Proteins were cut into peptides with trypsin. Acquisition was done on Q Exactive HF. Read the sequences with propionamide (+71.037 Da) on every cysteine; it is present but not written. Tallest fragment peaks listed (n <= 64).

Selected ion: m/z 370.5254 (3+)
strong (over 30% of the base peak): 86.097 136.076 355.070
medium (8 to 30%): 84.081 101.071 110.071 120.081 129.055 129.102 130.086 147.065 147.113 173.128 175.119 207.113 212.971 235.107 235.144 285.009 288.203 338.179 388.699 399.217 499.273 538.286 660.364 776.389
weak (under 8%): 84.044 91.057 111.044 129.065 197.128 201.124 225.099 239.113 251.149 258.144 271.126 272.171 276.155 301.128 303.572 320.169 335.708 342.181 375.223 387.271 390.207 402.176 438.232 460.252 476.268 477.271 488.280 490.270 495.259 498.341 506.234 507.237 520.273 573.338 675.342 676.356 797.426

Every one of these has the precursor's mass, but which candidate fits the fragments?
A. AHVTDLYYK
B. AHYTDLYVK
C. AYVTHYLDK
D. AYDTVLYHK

C

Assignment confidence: 99%
What each peak is:
ion	m/z
imm(K-NH3)	84.081
imm(L/I)	86.097
imm(H)	110.071
y(1)-H2O+	129.102
y(1)-NH3+	130.086
imm(Y)	136.076
y(1)+	147.113
a(2)+	207.113
b(2)+	235.107
TH internal	239.113
HY internal	301.128
y(5)++	338.179
y(3)+	375.223
y(6)++	388.699
THY internal	402.176
y(7)++	438.232
y(4)-H2O+	520.273
y(4)+	538.286
y(5)+	675.342
y(6)+	776.389
Further peaks fit a co-eluting peptide: LSLHSLAQNK (3+), giving b(2)+ 201.124, y(4)+ 460.252, y(5)+ 573.338, y(6)+ 660.364, y(7)+ 797.426